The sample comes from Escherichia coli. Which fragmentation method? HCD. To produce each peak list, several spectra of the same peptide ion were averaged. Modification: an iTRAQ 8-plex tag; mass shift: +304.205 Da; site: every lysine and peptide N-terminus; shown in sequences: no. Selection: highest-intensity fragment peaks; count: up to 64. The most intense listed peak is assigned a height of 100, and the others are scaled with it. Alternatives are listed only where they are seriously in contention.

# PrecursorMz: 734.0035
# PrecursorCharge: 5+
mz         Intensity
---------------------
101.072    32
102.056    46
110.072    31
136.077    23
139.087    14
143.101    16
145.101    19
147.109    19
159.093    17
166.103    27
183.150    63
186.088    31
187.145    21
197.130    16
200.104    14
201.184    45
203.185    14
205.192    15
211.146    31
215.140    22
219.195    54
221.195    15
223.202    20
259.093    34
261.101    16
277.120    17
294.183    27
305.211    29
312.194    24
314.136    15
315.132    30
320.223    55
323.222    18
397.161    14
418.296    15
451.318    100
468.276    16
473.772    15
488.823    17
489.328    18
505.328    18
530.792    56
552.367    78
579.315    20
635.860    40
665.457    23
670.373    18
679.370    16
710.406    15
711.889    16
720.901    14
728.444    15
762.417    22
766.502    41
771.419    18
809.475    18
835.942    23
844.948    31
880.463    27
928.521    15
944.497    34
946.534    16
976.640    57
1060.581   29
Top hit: YIEVHNPLSTTEAQFEGQEIVPITLTK
Confidence: firm, 99%
PTMs: only the fixed ones
Molecular formula: C152[13C]14H265N39[15N]2O51
Calculated mass: 3664.9814 Da
Matched intensity: 70%
Protein: Probable L,D-transpeptidase YbiS (ybiS, P0AAX8)
Residues: 249-275
Protein's organism: Escherichia coli
Fragment annotation:
- imm Q, 101.07
- imm E, 102.06
- imm H, 110.07
- imm Y, 136.08
- int. PL-CO, 183.15
- int. GQ, 186.09
- int. IT-CO, 187.15
- int. VP, 197.13
- int. AQ, 200.10
- int. PL, 211.15
- int. IT, 215.14
- int. FE, 277.12
- int. PIT-H2O, 294.18
- tag ion, 305.21
- int. PIT, 312.19
- int. EGQ, 315.13
- y1+, 451.32
- b1+, 468.28
- b5++, 473.77
- y6++, 488.82
- y6++ iso1, 489.33
- b6++, 530.79
- y2+, 552.37
- b7++, 579.32
- b8++, 635.86
- y3+, 665.46
- b9-H2O++, 670.37
- b9++, 679.37
- b3+, 710.41
- b10-H2O++, 720.90
- y4+, 766.50
- b11-H2O++, 771.42
- b4+, 809.48
- b12-H2O++, 835.94
- b12++, 844.95
- b13++, 880.46
- b5-H2O+, 928.52
- b14++, 944.50
- b5+, 946.53
- y6+, 976.64
- b6+, 1060.58